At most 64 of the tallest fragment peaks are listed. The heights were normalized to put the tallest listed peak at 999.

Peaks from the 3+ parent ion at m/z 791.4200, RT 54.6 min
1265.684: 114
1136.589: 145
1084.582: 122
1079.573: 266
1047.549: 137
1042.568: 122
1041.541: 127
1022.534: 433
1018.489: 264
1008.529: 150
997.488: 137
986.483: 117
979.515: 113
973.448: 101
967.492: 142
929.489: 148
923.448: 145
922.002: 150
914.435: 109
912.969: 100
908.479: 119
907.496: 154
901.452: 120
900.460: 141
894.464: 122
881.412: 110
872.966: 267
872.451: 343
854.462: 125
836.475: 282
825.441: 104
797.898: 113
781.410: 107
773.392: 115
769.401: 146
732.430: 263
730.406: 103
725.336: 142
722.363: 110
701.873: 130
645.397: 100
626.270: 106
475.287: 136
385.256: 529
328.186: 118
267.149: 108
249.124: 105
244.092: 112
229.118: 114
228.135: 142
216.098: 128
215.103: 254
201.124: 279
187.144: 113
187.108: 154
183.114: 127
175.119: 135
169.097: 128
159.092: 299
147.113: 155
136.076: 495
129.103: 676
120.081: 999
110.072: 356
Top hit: VDLSN(deam)VLDLHAFDSLSGISLQK [80%]; else VDLSNVLDLHAFDSLSGISLQK selected as M+1 [20%]
Either deamidation, or the instrument picked a heavier isotope.
Neutral mass: 2371.238 Da
Assigned peaks for the leading candidate:
| m/z | ion |
|---|---|
| 120.081 | imm F |
| 129.103 | y(1)-H2O |
| 110.072 | imm H |
| 1079.573 | y(20) 2+ |
| 732.430 | y(7) |
| 215.103 | b(2) |
| 147.113 | y(1) |
| 187.108 | a(2) |
| 922.002 | y(17) 2+ |
| 475.287 | y(4) |
| 701.873 | y(13) 2+ |
| 328.186 | b(3) |
| 1265.684 | y(12) |
| 979.515 | y(18) 2+ |
| 645.397 | y(6) |

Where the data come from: The biological source of the sample is Homo sapiens. Digestion was done with trypsin. Peptides were fragmented with HCD.